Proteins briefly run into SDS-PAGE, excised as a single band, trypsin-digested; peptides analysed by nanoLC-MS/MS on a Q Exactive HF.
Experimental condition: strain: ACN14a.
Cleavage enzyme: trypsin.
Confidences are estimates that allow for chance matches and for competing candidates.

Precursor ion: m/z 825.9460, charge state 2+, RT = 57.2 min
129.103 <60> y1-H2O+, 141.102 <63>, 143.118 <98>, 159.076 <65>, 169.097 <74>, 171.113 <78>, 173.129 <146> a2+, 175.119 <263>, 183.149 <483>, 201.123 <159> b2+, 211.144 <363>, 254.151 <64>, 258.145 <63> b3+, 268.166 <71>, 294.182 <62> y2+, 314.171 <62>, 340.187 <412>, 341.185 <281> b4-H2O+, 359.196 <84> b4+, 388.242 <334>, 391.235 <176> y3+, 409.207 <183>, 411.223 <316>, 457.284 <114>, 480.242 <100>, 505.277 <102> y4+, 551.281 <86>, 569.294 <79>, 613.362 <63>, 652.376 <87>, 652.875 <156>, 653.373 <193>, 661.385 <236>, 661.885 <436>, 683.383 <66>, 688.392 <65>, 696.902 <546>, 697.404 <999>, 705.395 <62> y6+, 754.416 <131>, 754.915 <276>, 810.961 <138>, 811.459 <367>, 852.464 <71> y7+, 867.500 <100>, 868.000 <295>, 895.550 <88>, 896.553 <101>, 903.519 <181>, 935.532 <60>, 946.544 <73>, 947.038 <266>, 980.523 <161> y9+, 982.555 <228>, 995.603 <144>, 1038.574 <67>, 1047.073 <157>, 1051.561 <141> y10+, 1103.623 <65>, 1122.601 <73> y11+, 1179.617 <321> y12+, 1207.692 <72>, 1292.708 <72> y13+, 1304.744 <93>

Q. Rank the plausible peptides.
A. SLGTIGAAGAFSLNPFK (near certain)

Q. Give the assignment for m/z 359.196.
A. The peak at m/z 359.196 is b4+: the first 4 residues (SLGT), charge 1+.

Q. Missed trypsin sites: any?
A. No missed cleavages.

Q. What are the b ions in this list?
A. b2, b3 and b4.